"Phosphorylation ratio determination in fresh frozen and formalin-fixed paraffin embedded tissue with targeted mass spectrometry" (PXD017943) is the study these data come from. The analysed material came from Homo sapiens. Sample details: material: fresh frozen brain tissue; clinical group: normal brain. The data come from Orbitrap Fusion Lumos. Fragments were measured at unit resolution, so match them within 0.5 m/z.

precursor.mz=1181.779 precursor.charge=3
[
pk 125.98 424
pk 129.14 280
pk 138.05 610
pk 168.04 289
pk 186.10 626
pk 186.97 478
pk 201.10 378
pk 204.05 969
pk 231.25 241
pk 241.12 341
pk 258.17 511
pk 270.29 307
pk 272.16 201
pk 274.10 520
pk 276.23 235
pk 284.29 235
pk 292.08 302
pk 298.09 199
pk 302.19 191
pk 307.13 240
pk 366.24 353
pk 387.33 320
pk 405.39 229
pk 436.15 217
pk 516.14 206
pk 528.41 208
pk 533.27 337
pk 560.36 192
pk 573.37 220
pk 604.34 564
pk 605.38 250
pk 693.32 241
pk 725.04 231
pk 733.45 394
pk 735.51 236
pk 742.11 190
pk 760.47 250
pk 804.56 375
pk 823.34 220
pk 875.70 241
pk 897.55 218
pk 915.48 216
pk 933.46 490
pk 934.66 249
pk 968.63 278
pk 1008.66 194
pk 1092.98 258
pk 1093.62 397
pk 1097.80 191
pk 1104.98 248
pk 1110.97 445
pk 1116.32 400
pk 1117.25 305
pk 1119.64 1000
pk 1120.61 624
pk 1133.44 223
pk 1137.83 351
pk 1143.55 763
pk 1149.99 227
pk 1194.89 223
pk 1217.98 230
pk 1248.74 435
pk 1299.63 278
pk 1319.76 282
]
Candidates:
1. EGS(ph)S(ph)EKEEGEQEEGETEAEAEGEEAEAKEEK (likely)
2. EGSS(ph)EKEEGEQEEGET(ph)EAEAEGEEAEAKEEK (long shot)
3. EGS(ph)SEKEEGEQEEGET(ph)EAEAEGEEAEAKEEK (long shot)
Measured neutral mass: 3542.315 Da
Fragment matches (best match):
[
pk 125.98 424 (?)
pk 129.14 280 (y1-H2O)
pk 138.05 610 (?)
pk 168.04 289 (?)
pk 186.10 626 (?)
pk 186.97 478 (?)
pk 201.10 378 (?)
pk 204.05 969 (?)
pk 231.25 241 (?)
pk 241.12 341 (?)
pk 258.17 511 (?)
pk 270.29 307 (?)
pk 272.16 201 (?)
pk 274.10 520 (?)
pk 276.23 235 (y2)
pk 284.29 235 (?)
pk 292.08 302 (?)
pk 298.09 199 (?)
pk 302.19 191 (?)
pk 307.13 240 (?)
pk 366.24 353 (?)
pk 387.33 320 (?)
pk 405.39 229 (y3 or b7-H3PO4++)
pk 436.15 217 (?)
pk 516.14 206 (?)
pk 528.41 208 (?)
pk 533.27 337 (y4)
pk 560.36 192 (y10++)
pk 573.37 220 (?)
pk 604.34 564 (y5)
pk 605.38 250 (y5 iso1)
pk 693.32 241 (?)
pk 725.04 231 (y13++)
pk 733.45 394 (y6)
pk 735.51 236 (?)
pk 742.11 190 (?)
pk 760.47 250 (?)
pk 804.56 375 (y7)
pk 823.34 220 (?)
pk 875.70 241 (y16++)
pk 897.55 218 (?)
pk 915.48 216 (y8-H2O)
pk 933.46 490 (y8)
pk 934.66 249 (y8 iso1)
pk 968.63 278 (y18++)
pk 1008.66 194 (y27+++)
pk 1092.98 258 (?)
pk 1093.62 397 (b9)
pk 1097.80 191 (y20++)
pk 1104.98 248 (?)
pk 1110.97 445 (?)
pk 1116.32 400 (?)
pk 1117.25 305 (?)
pk 1119.64 1000 (y10)
pk 1120.61 624 (y10 iso1)
pk 1133.44 223 (?)
pk 1137.83 351 (?)
pk 1143.55 763 (?)
pk 1149.99 227 (?)
pk 1194.89 223 (?)
pk 1217.98 230 (?)
pk 1248.74 435 (y11)
pk 1299.63 278 (?)
pk 1319.76 282 (y12)
]